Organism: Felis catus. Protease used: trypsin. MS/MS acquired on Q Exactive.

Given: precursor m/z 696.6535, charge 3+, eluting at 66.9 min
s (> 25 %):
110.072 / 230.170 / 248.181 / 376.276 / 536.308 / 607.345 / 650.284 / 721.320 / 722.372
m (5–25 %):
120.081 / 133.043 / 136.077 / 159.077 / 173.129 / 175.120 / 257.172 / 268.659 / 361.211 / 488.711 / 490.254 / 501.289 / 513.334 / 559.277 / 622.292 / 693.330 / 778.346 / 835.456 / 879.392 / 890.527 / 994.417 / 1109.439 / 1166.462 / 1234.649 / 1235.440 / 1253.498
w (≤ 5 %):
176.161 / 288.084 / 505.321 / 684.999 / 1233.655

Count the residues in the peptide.
15 residues.

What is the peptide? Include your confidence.
(tmt)-MEC(cam)AGTDDGSIDAC(cam)K(tmt)
Confidence: near certain

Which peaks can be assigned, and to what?
imm(C(cam)) 133.04
GT internal 159.08
tag ion 230.17
y2++ 268.66
DDG internal 288.08
b1 361.21
y1 376.28
b2 490.25
y2 536.31
y3 607.35
a3 622.29
b3 650.28
a4 693.33
b4 721.32
y4 722.37
b5 778.35
y5 835.46
b6 879.39
b7 994.42
b8 1109.44
b9 1166.46
b10 1253.50

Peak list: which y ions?
y1, y2, y3, y4 and y5.

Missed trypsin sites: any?
No site was missed.

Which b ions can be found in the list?
b1, b2, b3, b4, b5, b6, b7, b8, b9 and b10.